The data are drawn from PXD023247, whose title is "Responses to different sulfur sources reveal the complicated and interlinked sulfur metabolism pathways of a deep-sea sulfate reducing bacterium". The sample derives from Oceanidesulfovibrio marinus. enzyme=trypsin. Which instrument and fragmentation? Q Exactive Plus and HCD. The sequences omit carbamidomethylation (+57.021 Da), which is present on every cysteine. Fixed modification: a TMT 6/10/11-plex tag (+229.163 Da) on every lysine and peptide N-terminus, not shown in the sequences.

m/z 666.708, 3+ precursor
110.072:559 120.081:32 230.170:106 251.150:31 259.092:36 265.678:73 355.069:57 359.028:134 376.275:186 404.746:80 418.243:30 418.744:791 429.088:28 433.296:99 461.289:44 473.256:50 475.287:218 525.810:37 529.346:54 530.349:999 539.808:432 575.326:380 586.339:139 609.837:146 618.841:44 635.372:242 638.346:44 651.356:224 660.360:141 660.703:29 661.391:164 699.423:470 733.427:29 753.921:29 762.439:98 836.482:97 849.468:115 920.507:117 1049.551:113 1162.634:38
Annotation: y1+ +K at 376.275; y2+ +G at 433.296; y3+ +P at 530.349; y3++ at 265.678; y4+ +M at 661.391; y5+ +T at 762.439; y6+ +S at 849.468; y7+ +A at 920.507; y8+ +E at 1049.551; y9+ +I at 1162.634; b3+ +GGE at 473.256; b4+ +I at 586.339; b5+ +L at 699.423; b6+ +H at 836.482; b6++ at 418.744; b7++ +I at 475.287; b8++ +E at 539.808; b9++ +A at 575.326; b10++ +S at 618.841; b10-H2O++ at 609.837; b11-H2O++ at 660.360; precursor-H2O+++ at 660.703; int(LH) at 251.150; Imm-H at 110.072; cleaved tag at 230.170
Possible sequences: {"GGEILHIEASTMPGK": "99%"}
Intensity explained: 84%
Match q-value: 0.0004
Species: Oceanidesulfovibrio marinus
Measured neutral mass: 1997.102 Da
Residues the ladder does not order: G1-E3